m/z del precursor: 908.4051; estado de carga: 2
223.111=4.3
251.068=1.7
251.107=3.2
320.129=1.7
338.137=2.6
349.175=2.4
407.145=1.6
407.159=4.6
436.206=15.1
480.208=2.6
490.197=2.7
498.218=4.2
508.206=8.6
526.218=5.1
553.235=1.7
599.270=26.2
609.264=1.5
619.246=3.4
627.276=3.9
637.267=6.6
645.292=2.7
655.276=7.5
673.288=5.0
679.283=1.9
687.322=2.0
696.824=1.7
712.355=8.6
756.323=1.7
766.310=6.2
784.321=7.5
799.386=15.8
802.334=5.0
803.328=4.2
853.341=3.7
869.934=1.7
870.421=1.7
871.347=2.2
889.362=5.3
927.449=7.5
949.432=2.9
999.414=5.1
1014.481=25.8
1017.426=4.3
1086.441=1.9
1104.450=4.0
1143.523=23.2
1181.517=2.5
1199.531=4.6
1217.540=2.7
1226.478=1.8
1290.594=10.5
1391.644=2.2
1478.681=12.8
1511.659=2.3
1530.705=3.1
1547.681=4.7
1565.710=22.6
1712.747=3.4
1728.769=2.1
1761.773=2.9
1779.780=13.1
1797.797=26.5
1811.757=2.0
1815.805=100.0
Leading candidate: unassigned

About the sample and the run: Enzyme: trypsin. Measurements were performed with timsTOF Pro as the instrument.